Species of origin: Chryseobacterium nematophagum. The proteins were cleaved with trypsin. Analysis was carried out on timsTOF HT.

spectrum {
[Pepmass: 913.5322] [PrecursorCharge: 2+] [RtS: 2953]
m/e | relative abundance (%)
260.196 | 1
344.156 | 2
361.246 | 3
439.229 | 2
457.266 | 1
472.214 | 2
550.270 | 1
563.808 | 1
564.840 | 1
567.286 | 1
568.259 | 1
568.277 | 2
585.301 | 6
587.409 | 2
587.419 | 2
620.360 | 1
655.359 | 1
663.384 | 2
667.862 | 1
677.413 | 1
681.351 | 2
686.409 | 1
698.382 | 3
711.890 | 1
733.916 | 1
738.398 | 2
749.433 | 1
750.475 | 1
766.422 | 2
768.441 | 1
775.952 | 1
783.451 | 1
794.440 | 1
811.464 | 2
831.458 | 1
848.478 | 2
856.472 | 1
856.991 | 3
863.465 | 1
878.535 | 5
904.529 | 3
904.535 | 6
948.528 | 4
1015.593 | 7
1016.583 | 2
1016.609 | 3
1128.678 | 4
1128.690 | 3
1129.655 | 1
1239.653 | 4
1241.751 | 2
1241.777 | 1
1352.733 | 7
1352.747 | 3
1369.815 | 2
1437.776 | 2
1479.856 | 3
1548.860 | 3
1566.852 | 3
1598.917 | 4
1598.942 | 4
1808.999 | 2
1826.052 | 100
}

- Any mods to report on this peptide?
  Negative.

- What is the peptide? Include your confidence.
  INTQQLIHGAYLITIK (near certain, 99%)

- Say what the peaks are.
  260.196 y2, 344.156 internal-NTQ, 361.246 y3, 439.229 b4-H2O, 472.214 internal-NTQQ, 564.840 y10++, 567.286 b5-H2O, 568.277 b5-NH3, 585.301 b5, 587.409 y5, 667.862 b12-H2O++, 681.351 b6-NH3, 698.382 b6, 749.433 y13++, 750.475 y6, 794.440 b7-NH3, 811.464 b7, 831.458 b15-H2O++, 848.478 y15-NH3++, 856.991 y15++, 878.535 y8, 904.529 precursor-H2O++, 948.528 b8, 1015.593 y9, 1128.678 y10, 1239.653 b11, 1241.751 y11, 1352.733 b12, 1369.815 y12, 1479.856 y13-H2O, 1548.860 b14-H2O, 1566.852 b14, 1598.917 y14, 1826.052 precursor

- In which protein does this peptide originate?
  T9SS C-terminal target domain-containing protein (D1632_16585, A0A3M7L8Y9), residues 481 to 496.

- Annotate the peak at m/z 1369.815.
  Ion: y12. m/z: 1369.815. Corresponds to the last 12 residues (QLIHGAYLITIK), charge 1+.

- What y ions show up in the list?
  y2, y3, y5, y6, y8, y9, y10, y11, y12, y13, y14 and y15.